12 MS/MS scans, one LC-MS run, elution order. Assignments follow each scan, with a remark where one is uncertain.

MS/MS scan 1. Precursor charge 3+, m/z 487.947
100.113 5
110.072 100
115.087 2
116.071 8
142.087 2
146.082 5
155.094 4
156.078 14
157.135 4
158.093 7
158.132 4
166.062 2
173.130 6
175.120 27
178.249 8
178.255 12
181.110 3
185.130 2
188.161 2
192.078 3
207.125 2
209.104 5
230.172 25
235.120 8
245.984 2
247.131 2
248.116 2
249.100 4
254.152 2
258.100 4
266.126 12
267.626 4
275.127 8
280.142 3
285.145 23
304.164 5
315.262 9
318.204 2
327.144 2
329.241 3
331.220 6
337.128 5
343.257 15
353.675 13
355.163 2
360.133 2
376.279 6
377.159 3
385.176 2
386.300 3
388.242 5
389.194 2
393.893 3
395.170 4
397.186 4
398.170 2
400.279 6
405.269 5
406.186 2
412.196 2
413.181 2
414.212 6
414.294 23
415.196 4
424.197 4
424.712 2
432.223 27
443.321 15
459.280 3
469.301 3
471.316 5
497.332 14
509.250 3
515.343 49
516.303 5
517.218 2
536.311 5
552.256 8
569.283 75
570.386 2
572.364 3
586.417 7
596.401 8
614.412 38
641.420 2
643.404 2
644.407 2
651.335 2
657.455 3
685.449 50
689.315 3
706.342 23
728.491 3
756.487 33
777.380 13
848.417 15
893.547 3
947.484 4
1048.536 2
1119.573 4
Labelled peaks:
  175.120 y1 +R
  304.164 y2 +E
  432.223 y3 +Q
  569.283 y4 +H
  285.145 y4(2+)
  706.342 y5 +H
  353.675 y5(2+)
  777.380 y6 +A
  389.194 y6(2+)
  848.417 y7 +A
  424.712 y7(2+)
  947.484 y8 +V
  1048.536 y9 +T
  1119.573 y10 +A
  343.257 b1 +[TMT6plex]-I
  414.294 b2 +A
  515.343 b3 +T
  614.412 b4 +V
  685.449 b5 +A
  756.487 b6 +A
  893.547 b7 +H
  158.093 y1-17
  414.212 y3-18
  415.196 y3-17
  552.256 y4-17
  689.315 y5-17
  497.332 b3-18
  596.401 b4-18
  315.262 a1
  386.300 a2
  586.417 a4
  657.455 a5
  728.491 a6
  181.110 internal AH-28
  209.104 internal AH
  247.131 internal HH-28
  266.126 internal HQ
  275.127 internal HH
  280.142 internal AAH
  377.159 internal HQE-18
  395.170 internal HQE
  110.072 imm. H
  230.172 whole tag
Candidate peptides:
* [TMT6plex]-IATVAAHHQER (moderate)

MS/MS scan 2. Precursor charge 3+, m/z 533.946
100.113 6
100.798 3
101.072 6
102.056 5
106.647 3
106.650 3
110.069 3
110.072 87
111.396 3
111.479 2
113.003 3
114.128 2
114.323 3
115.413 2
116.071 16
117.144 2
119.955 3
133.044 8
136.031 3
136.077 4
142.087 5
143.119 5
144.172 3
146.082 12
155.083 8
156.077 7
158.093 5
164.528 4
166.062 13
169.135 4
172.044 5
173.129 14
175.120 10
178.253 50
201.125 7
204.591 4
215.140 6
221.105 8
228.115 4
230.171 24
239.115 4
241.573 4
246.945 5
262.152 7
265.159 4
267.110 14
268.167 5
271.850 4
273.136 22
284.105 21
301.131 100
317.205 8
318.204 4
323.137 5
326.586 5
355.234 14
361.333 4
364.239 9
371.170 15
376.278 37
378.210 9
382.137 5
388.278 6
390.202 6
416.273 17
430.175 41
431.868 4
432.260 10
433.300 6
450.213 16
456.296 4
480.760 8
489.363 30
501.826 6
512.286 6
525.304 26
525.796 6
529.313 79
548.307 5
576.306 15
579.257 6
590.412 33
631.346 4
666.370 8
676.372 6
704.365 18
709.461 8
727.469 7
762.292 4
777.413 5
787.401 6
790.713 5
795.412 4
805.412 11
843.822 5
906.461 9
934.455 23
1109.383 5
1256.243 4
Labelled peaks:
  175.120 y1 +R
  262.152 y2 +S
  432.260 y4 +GI
  529.313 y5 +P
  265.159 y5(2+)
  666.370 y6 +H
  795.412 y7 +E
  317.205 b1 +[TMT6plex]-S
  416.273 b2 +V
  576.306 b3 +C[Carbamidomethyl]
  704.365 b4 +Q
  805.412 b5 +T
  934.455 b6 +E
  158.093 y1-17
  512.286 y5-17
  787.401 b5-18
  388.278 a2
  548.307 a3
  676.372 a4
  777.413 a5
  906.461 a6
  268.167 internal PGI
  101.072 imm. Q
  102.056 imm. E
  110.072 imm. H
  133.044 imm. C(cam)
  230.171 whole tag
Candidate peptides:
* [TMT6plex]-SVC[Carbamidomethyl]QTEHPGISR (very high)
Mods: a TMT 6/10/11-plex tag on the N-terminus and carbamidomethylation on C3
Molecular formula: C63[13C]4H111N20[15N]O22S
Share of listed intensity explained: 35%
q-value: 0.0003

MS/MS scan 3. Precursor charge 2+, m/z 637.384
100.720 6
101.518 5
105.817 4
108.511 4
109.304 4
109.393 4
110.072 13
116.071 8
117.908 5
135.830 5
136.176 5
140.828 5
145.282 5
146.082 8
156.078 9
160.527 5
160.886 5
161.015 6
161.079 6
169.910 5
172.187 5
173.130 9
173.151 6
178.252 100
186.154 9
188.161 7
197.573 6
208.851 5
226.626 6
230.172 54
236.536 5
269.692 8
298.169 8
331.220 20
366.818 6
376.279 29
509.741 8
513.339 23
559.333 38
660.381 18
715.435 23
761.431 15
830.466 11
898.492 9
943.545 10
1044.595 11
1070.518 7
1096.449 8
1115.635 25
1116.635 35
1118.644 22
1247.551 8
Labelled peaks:
  376.279 y1 +K[TMT6plex]
  513.339 y2 +H
  715.435 y4 +TT
  830.466 y5 +D
  943.545 y6 +I
  331.220 b1 +[TMT6plex]-T
  559.333 b3 +ID
  660.381 b4 +T
  761.431 b5 +T
  898.492 b6 +H
  110.072 imm. H
  230.172 whole tag
Candidate peptides:
* [TMT6plex]-TIDTTHK[TMT6plex] (very high)
Mods: a TMT 6/10/11-plex tag on the N-terminus and a TMT 6/10/11-plex tag on K7
Molecular formula: C50[13C]8H98N12[15N]2O17
Share of listed intensity explained: 39%
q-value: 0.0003

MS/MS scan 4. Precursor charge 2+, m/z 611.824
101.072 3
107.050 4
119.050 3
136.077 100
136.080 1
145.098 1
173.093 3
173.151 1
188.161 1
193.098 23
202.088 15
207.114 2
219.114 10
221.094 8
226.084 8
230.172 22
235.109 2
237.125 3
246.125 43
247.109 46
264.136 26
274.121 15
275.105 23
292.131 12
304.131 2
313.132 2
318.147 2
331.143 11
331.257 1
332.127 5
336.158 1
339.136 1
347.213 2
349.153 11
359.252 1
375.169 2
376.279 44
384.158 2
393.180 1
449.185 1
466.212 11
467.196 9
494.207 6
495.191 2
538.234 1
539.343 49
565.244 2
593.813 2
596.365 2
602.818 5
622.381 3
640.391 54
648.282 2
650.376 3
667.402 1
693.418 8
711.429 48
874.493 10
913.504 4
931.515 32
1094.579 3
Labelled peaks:
  376.279 y1 +K[TMT6plex]
  539.343 y2 +Y
  640.391 y3 +T
  711.429 y4 +A
  874.493 y5 +Y
  931.515 y6 +G
  1094.579 y7 +Y
  292.131 b2 +QY
  349.153 b3 +G
  359.252 y1-17
  622.381 y3-18
  693.418 y4-18
  347.213 y4-18(2+)
  913.504 y6-18
  274.121 b2-18
  275.105 b2-17
  331.143 b3-18
  332.127 b3-17
  494.207 b4-18
  495.191 b4-17
  565.244 b5-18
  101.072 a1
  264.136 a2
  602.818 precursor-18(2+)
  145.098 internal AT-28
  173.093 internal AT
  193.098 internal YG-28
  207.114 internal YA-28
  221.094 internal YG
  235.109 internal YA
  318.147 internal YAT-18
  336.158 internal YAT
  384.158 internal YGY
  393.180 internal GYAT
  136.077 imm. Y
  230.172 whole tag
Candidate peptides:
* QYGYATYK[TMT6plex] (very high)
Mods: a TMT 6/10/11-plex tag on K8
Molecular formula: C55[13C]4H84N11[15N]O16
Share of listed intensity explained: 76%

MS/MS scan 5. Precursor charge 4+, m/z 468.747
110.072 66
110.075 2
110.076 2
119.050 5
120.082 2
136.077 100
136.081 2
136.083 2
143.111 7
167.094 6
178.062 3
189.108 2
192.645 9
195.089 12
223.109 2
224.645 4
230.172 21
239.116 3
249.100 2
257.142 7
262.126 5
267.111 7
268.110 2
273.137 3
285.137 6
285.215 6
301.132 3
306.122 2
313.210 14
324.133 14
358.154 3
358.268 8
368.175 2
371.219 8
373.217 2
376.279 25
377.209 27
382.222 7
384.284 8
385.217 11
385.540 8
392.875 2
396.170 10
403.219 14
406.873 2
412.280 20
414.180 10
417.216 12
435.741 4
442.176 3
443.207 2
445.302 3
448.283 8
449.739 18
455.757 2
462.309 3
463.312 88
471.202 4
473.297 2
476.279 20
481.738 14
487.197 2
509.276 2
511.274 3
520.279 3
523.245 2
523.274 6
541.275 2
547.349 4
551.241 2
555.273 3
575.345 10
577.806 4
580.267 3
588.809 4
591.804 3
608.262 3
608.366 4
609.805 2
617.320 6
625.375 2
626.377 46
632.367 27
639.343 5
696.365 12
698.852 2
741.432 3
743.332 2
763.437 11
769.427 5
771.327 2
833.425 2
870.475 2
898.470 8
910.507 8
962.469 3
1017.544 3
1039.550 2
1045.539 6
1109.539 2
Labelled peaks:
  376.279 y1 +K[TMT6plex]
  463.312 y2 +S
  626.377 y3 +Y
  763.437 y4 +H
  382.222 y4(2+)
  910.507 y5 +F
  455.757 y5(2+)
  1039.550 y6 +E
  520.279 y6(2+)
  588.809 y7(2+) +H
  392.875 y7(3+)
  617.320 y8(2+) +G
  698.852 y9(2+) +Y
  377.209 b1 +[TMT6plex]-M[Oxidation]
  476.279 b2 +V
  639.343 b3 +Y
  696.365 b4 +G
  833.425 b5 +H
  417.216 b5(2+)
  962.469 b6 +E
  481.738 b6(2+)
  1109.539 b7 +F
  555.273 b7(2+)
  358.268 y1-18
  445.302 y2-18
  608.366 y3-18
  373.217 y4-18(2+)
  511.274 y6-18(2+)
  412.280 b2-64
  575.345 b3-64
  632.367 b4-64
  769.427 b5-64
  898.470 b6-64
  1045.539 b7-64
  448.283 a2
  167.094 internal GH-28
  195.089 internal GH
  239.116 internal HE-28
  249.100 internal HE-18
  257.142 internal FH-28
  267.111 internal HE
  273.137 internal HY-28
  285.137 internal FH
  301.132 internal HY
  306.122 internal GHE-18
  324.133 internal GHE
  358.154 internal YGH
  396.170 internal HEF-18
  414.180 internal HEF
  471.202 internal GHEF
  487.197 internal YGHE
  551.241 internal HEFH
  110.072 imm. H
  120.082 imm. F
  136.077 imm. Y
  230.172 whole tag
Candidate peptides:
* [TMT6plex]-M[Oxidation]VYGHEFHYSK[TMT6plex] (very high)
Mods: a TMT 6/10/11-plex tag on the N-terminus, oxidation on M1 and a TMT 6/10/11-plex tag on K11
Molecular formula: C81[13C]8H128N18[15N]2O22S
Share of listed intensity explained: 78%
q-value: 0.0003

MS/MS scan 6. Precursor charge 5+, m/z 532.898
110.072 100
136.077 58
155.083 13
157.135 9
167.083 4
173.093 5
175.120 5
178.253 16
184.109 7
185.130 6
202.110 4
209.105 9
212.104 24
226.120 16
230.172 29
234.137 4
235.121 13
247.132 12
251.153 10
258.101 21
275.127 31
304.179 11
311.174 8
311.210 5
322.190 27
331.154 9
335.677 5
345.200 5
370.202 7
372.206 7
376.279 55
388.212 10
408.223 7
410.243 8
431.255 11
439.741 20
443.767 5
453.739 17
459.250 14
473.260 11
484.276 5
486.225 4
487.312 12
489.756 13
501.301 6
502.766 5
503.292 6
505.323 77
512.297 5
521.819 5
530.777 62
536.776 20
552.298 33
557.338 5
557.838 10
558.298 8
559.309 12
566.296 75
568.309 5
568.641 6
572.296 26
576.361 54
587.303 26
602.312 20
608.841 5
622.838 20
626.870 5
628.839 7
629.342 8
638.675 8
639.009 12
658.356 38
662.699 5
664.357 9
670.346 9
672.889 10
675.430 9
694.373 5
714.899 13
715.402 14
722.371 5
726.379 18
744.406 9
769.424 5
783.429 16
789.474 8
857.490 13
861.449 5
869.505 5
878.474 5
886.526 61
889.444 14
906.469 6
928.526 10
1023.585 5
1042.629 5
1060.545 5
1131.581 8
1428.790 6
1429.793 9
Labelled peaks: none made
Candidate peptides: not identified

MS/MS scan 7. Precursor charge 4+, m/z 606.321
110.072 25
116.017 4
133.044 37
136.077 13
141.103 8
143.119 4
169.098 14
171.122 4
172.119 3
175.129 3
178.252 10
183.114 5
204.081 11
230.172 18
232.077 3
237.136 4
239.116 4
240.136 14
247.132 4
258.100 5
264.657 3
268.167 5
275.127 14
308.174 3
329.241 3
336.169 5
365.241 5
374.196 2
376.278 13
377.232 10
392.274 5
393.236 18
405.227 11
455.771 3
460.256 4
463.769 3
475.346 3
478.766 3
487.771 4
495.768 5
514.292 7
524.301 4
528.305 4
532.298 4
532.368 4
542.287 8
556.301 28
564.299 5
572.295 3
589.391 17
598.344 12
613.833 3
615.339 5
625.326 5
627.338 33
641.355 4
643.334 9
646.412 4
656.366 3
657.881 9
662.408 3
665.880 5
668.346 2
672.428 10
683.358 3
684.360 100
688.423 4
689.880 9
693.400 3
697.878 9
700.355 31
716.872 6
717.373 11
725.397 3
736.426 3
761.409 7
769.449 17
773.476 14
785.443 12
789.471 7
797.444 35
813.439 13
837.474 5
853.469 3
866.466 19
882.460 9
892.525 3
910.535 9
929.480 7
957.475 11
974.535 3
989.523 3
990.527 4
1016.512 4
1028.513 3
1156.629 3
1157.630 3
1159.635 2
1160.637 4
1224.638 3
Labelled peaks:
  376.278 y1 +K[TMT6plex]
  475.346 y2 +V
  532.368 y3 +G
  589.391 y4 +G
  736.426 y5 +M[Oxidation]
  837.474 y6 +T
  990.527 y7 +H[Oxidation]
  495.768 y7(2+)
  564.299 y8(2+) +H
  613.833 y9(2+) +V
  697.878 y11(2+) +PA
  393.236 b1 +[TMT6plex]-Y
  556.301 b2 +Y
  627.338 b3 +A
  684.360 b4 +G
  797.444 b5 +L
  957.475 b6 +C[Carbamidomethyl]
  1028.513 b7 +A
  716.872 b11(2+)
  672.428 y5-64
  773.476 y6-64
  463.769 y7-64(2+)
  532.298 y8-64(2+)
  665.880 y11-64(2+)
  365.241 a1
  528.305 a2
  656.366 a4
  769.449 a5
  929.480 a6
  240.136 internal APA
  268.167 internal PAV
  308.174 internal AVH
  405.227 internal PAVH
  110.072 imm. H
  133.044 imm. C(cam)
  136.077 imm. Y
  230.172 whole tag
Candidate peptides:
* [TMT6plex]-YYAGLC[Carbamidomethyl]APAVHH[Oxidation]TM[Oxidation]GGVK[TMT6plex] (low)
* [TMT6plex]-YYAGLC[Carbamidomethyl]APAVH[Oxidation]HTM[Oxidation]GGVK[TMT6plex] (very low)

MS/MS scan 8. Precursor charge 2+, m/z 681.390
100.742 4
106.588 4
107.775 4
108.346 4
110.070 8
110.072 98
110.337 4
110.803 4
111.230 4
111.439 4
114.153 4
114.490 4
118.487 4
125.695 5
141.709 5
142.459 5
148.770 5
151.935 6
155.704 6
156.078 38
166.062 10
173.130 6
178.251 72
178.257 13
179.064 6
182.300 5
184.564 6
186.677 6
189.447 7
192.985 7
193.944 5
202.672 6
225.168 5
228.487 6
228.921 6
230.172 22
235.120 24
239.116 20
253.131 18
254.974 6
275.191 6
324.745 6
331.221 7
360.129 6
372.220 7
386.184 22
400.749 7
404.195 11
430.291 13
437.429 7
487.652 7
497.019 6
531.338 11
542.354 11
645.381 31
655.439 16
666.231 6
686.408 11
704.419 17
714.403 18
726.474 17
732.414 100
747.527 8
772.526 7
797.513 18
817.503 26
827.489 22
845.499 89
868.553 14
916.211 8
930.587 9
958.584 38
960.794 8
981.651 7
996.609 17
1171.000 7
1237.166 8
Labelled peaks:
  404.195 y3 +HTF
  331.221 b1 +[TMT6plex]-T
  430.291 b2 +V
  531.338 b3 +T
  645.381 b4 +N
  732.414 b5 +S
  845.499 b6 +L
  958.584 b7 +I
  386.184 y3-18
  714.403 b5-18
  827.489 b6-18
  704.419 a5
  817.503 a6
  930.587 a7
  239.116 internal HT
  110.072 imm. H
  230.172 whole tag
Candidate peptides:
* [TMT6plex]-TVTNSLIHTF (very high)
Mods: a TMT 6/10/11-plex tag on the N-terminus
Molecular formula: C59[13C]4H101N14[15N]O18
Share of listed intensity explained: 50%
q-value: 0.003

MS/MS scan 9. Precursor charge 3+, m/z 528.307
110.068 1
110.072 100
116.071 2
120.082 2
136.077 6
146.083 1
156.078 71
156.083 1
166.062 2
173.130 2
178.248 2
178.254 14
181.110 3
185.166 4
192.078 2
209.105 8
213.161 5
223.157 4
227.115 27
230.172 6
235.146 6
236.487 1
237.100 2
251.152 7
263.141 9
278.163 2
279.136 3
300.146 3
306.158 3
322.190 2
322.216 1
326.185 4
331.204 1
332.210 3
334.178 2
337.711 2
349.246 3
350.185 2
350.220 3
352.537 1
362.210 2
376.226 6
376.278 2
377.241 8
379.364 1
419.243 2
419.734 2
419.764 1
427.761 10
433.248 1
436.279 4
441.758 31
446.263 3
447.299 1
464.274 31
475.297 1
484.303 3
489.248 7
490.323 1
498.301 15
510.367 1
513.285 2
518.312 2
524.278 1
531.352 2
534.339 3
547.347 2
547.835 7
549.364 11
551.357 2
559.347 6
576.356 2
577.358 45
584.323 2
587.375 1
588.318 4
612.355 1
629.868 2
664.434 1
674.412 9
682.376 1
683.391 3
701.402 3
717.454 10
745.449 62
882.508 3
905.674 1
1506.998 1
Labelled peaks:
  156.078 y1 +H
  227.115 y2 +A
  326.185 y3 +V
  489.248 y4 +Y
  588.318 y5 +V
  701.402 y6 +L
  419.734 y7(2+) +H
  377.241 b1 +[TMT6plex]-F
  464.274 b2 +S
  577.358 b3 +I
  674.412 b4 +P
  745.449 b5 +A
  882.508 b6 +H
  441.758 b6(2+)
  498.301 b7(2+) +L
  547.835 b8(2+) +V
  209.105 y2-18
  446.263 b2-18
  559.347 b3-18
  349.246 a1
  436.279 a2
  549.364 a3
  717.454 a5
  185.166 internal LV-28
  213.161 internal LV
  223.157 internal HL-28
  235.146 internal VY-28
  251.152 internal HL
  263.141 internal VY
  306.158 internal PAH
  322.190 internal AHL
  334.178 internal YVA
  350.220 internal HLV
  362.210 internal VYV
  376.226 internal LVY
  419.243 internal IPAH
  433.248 internal VYVA
  475.297 internal LVYV
  513.285 internal HLVY
  518.312 internal PAHLV
  110.072 imm. H
  120.082 imm. F
  136.077 imm. Y
  230.172 whole tag
Candidate peptides:
* [TMT6plex]-FSIPAHLVYVAH (very high)
Mods: a TMT 6/10/11-plex tag on the N-terminus
Molecular formula: C74[13C]4H116N17[15N]O17
Share of listed intensity explained: 85%
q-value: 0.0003

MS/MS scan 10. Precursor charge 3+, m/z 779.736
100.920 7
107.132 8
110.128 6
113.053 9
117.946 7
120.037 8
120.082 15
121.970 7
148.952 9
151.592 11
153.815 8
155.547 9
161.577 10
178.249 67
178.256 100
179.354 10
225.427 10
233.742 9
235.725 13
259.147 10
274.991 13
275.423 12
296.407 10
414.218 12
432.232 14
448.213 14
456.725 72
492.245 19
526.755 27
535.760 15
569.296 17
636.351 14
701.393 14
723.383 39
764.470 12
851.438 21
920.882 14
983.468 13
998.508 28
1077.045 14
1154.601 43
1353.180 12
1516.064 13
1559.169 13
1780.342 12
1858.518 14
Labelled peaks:
  636.351 y6
  723.383 y7 +S
  851.438 y8 +Q
  998.508 y9 +F
  1154.601 y11 +GV
  432.232 b2 +[TMT6plex]-N[Deamidated]S
  569.296 b3 +H
  456.725 b7(2+)
  492.245 b8(2+) +A
  535.760 b9(2+) +S
  414.218 b2-18
  448.213 b7-17(2+)
  526.755 b9-18(2+)
  120.082 imm. F
Candidate peptides:
* [TMT6plex]-N[Deamidated]SHTGQGASLGVFQSFGSLGR (very high)
Mods: a TMT 6/10/11-plex tag on the N-terminus and deamidation on N1
Molecular formula: C98[13C]4H158N29[15N]O33
Share of listed intensity explained: 42%
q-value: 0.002

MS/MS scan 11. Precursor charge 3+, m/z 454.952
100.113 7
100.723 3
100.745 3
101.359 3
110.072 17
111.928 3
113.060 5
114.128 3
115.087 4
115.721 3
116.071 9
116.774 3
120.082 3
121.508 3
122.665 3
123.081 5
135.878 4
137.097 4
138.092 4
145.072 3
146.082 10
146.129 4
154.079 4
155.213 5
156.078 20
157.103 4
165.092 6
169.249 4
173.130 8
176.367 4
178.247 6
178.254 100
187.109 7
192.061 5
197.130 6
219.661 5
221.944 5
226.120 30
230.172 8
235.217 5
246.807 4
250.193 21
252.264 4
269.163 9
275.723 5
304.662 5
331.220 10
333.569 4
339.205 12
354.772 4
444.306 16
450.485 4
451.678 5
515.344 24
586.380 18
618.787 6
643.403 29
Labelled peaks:
  156.078 y1 +H
  269.163 y2 +L
  331.220 b1 +[TMT6plex]-T
  444.306 b2 +L
  515.344 b3 +A
  586.380 b4 +A
  643.403 b5 +G
  339.205 internal LPQ
  110.072 imm. H
  230.172 whole tag
Candidate peptides:
* [TMT6plex]-TLAAGLPQILH (very high)
Mods: a TMT 6/10/11-plex tag on the N-terminus
Molecular formula: C60[13C]4H108N15[15N]O16
Share of listed intensity explained: 31%
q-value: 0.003

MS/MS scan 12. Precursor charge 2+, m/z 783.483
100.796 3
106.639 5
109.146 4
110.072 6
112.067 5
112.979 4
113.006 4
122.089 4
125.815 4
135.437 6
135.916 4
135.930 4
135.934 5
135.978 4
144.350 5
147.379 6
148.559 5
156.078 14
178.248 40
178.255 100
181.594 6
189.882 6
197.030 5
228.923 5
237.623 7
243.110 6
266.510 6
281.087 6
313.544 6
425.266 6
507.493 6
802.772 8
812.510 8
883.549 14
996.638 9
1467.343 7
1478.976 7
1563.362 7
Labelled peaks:
  156.078 y1 +H
  243.110 y2 +S
  812.510 b6
  883.549 b7 +A
  996.638 b8 +L
  110.072 imm. H
Candidate peptides:
* [TMT6plex]-IAPTLSALIITSH (high)
Mods: a TMT 6/10/11-plex tag on the N-terminus
Molecular formula: C69[13C]4H125N16[15N]O20
Share of listed intensity explained: 16%
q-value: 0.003

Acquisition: The sample is from Desulfitobacterium hafniense DCB-2. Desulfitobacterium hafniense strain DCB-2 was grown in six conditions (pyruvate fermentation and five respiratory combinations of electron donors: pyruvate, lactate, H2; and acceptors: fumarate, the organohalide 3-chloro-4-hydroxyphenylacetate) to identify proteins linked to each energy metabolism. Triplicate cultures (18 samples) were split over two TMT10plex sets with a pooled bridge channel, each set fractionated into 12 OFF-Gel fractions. Conditions of this sample: strain: DCB-2; material: cells; extract: OFF-Gel peptide fraction; fraction: 10. Digest: trypsin. Tandem mass spectra were obtained on Orbitrap Fusion Lumos by means of HCD fragmentation.